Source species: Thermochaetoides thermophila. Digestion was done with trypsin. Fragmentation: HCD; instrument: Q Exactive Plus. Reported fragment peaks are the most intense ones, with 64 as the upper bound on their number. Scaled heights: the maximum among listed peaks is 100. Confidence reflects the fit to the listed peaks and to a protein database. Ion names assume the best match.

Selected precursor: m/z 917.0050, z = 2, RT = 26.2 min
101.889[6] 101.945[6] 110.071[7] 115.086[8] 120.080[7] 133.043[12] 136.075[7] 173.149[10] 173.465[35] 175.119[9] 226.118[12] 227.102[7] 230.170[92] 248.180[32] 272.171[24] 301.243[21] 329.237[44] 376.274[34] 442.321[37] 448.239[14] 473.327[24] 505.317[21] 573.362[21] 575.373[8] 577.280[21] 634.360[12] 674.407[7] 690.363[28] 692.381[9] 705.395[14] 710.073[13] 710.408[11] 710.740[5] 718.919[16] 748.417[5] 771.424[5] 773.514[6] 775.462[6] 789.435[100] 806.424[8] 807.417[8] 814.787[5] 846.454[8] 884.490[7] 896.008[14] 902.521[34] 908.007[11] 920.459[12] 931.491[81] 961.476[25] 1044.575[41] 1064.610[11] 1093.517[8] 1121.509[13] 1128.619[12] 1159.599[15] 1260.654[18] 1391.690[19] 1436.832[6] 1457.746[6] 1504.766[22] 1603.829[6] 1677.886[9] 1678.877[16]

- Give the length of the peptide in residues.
  A total of 12 residues.

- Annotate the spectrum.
  376.274 → y1 +K[TMT6plex]
505.317 → y2 +E
634.360 → y3 +E
705.395 → y4 +A
931.491 → y6 +PE
1044.575 → y7 +L
1159.599 → y8 +D
1260.654 → y9 +T
1391.690 → y10 +M
1504.766 → y11 +L
329.237 → b1 +[TMT6plex]-V
442.321 → b2 +L
573.362 → b3 +M
674.407 → b4 +T
789.435 → b5 +D
902.521 → b6 +L
1128.619 → b8 +PE
1457.746 → b11 +AEE
771.424 → b5-H2O
301.243 → a1
908.007 → parent-H2O++
227.102 → internal-PE
230.170 → whole tag

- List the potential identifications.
  1. [TMT6plex]-VLMTDLPEAEEK[TMT6plex]: confident, 99%

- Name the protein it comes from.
  Uncharacterized protein (CTHT_0044580, G0S952, Chaetomium thermophilum), residues 250 to 261.

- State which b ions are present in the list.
  b1, b2, b3, b4, b5, b6, b8 and b11.